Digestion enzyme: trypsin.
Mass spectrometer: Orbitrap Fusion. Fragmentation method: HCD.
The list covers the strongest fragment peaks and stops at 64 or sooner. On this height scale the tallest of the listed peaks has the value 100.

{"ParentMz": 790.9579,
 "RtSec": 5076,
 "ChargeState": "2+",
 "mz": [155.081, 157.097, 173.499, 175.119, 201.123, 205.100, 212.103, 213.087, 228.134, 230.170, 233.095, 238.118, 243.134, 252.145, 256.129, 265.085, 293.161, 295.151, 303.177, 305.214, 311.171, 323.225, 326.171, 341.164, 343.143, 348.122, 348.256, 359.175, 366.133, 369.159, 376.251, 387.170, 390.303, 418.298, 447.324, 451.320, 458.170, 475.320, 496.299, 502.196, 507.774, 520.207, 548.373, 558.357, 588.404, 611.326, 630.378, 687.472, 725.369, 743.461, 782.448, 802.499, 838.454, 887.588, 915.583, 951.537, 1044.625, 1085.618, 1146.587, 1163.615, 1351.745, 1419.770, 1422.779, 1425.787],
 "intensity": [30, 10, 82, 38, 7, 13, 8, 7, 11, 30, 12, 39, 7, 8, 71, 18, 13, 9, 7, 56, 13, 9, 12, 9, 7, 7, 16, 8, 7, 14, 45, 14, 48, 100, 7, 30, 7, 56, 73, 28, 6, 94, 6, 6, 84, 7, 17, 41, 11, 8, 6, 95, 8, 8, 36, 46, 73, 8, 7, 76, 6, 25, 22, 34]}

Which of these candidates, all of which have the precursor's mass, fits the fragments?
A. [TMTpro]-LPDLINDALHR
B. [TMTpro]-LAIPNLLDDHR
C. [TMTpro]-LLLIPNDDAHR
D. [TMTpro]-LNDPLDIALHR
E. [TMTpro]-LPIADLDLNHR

A.

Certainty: very strong, 99%
Peak labels: 175.12 -> y1 | 295.15 -> y2-NH3 | 305.21 -> cleaved tag | 326.17 -> int PDL | 390.30 -> a1 | 418.30 -> b1 | 496.30 -> y4 | 611.33 -> y5 | 630.38 -> b3 | 725.37 -> y6 | 743.46 -> b4 | 782.45 -> parent-NH3 2+ | 838.45 -> y7 | 951.54 -> y8 | 1085.62 -> b7 | 1146.59 -> y10-NH3 | 1163.62 -> y10